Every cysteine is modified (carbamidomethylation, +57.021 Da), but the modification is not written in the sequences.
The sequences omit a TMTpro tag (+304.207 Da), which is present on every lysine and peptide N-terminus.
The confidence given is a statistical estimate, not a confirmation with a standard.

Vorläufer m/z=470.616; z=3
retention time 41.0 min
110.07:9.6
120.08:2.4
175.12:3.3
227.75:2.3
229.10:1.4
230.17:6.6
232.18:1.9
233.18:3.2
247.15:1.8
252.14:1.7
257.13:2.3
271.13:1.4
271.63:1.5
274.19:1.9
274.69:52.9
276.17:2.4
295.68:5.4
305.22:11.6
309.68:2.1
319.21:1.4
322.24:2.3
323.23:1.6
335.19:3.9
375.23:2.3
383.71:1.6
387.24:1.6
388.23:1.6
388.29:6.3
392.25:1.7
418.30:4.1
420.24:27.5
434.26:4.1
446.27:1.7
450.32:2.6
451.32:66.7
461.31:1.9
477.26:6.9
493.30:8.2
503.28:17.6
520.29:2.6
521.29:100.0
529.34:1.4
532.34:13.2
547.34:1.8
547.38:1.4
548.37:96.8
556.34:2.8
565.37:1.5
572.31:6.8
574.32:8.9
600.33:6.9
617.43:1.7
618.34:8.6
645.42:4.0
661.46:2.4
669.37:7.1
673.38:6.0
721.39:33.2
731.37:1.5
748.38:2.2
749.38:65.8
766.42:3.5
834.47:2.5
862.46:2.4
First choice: DTPMLPK
Confidence: 95%
Formula: C51[13C]14H110N10[15N]4O17S | Theoretical neutral mass: 1408.8245 Da | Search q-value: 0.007 | Order taken from the database: none
Ions assigned: b2 = 521.29 | y2 = 548.37 | y1 = 451.32 | b4 = 749.38 | y2²⁺ = 274.69 | a4 = 721.39 | b1 = 420.24 | b2-H2O = 503.28 | cleaved tag = 305.22 | b3 = 618.34 | a2 = 493.30 | b3-H2O = 600.33 | a5 = 834.47 | b5 = 862.46 | y3 = 661.46 | a1 = 392.25 | b4-H2O = 731.37 | PM internal = 229.10

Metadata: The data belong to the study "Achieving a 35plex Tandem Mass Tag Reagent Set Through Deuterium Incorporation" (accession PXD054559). Species sampled: Homo sapiens. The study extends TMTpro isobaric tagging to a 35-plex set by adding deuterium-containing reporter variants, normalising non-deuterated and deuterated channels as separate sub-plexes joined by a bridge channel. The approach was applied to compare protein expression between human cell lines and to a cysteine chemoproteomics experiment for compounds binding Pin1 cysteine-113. Proteins were subjected to digestion with trypsin. Fragmented using HCD.